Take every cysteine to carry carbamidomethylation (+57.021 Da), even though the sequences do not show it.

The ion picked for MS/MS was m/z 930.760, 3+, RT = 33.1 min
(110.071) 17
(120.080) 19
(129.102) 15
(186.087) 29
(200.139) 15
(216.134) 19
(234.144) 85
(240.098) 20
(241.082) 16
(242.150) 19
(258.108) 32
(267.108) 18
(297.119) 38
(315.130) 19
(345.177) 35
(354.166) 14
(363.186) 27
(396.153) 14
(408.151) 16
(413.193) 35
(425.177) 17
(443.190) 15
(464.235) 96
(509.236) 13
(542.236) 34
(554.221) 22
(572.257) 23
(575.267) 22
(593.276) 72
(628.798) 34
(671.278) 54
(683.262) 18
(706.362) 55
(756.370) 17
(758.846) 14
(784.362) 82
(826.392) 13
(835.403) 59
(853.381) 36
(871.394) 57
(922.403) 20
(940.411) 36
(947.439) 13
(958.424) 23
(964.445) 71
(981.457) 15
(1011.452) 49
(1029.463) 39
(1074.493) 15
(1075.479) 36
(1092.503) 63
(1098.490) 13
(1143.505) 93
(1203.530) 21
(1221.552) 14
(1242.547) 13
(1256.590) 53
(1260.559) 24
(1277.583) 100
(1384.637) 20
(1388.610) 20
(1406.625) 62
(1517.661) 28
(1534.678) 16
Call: FQHEELSSANLQEGQQEELETESK (prob. 0.99)
PTMs: none
Formula: C116H180N32O48
Calculated mass: 2789.2628 Da
Intensity explained: 90%
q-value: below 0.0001
Observed mass: 2789.258 Da
Residues whose order the peaks leave open: F1-H3, G14-Q15, S23-K24
Annotated peaks: 110.071 -> Imm-H | 120.080 -> Imm-F | 129.102 -> y1-H2O | 186.087 -> internal AN | 216.134 -> y2-H2O | 234.144 -> y2 | 240.098 -> internal QE-H2O | 242.150 -> internal LQ | 258.108 -> internal QE | 267.108 -> internal HE | 297.119 -> internal QEG-H2O | 315.130 -> internal QEG | 345.177 -> y3-H2O | 363.186 -> y3 | 396.153 -> internal HEE | 413.193 -> b3 | 443.190 -> internal QEGQ | 464.235 -> y4 | 509.236 -> internal HEEL | 542.236 -> b4 | 572.257 -> b10++ | 575.267 -> y5-H2O | 593.276 -> y5 | 628.798 -> b11++ | 671.278 -> b5 | 706.362 -> y6 | 756.370 -> a6 | 758.846 -> y13-H2O++ | 784.362 -> b6 | 835.403 -> y7 | 853.381 -> b7-H2O | 871.394 -> b7 | 940.411 -> b8-H2O | 958.424 -> b8 | 964.445 -> y8 | 1011.452 -> b9-H2O | 1029.463 -> b9 | 1074.493 -> y9-H2O | 1075.479 -> y9-NH3 | 1092.503 -> y9 | 1143.505 -> b10 | 1203.530 -> y10-NH3 | 1256.590 -> b11 | 1260.559 -> y11-NH3 | 1277.583 -> y11 | 1384.637 -> b12 | 1388.610 -> y12-H2O | 1406.625 -> y12 | 1517.661 -> y13-NH3 | 1534.678 -> y13

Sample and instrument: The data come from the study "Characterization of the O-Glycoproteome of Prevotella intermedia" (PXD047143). The sample comes from Prevotella intermedia ATCC 25611 = DSM 20706. Prevotella intermedia was fractionated into membrane, soluble, detergent-extracted inner membrane and outer membrane vesicle samples to characterise its O-glycoproteome. Some membrane and vesicle samples were partially deglycosylated with trifluoromethanesulfonic acid. Proteins were separated by SDS-PAGE into 12 gel segments, digested and analysed by LC-MS/MS. Cleavage enzyme: trypsin. Mass spectrometer used: Orbitrap Fusion Lumos.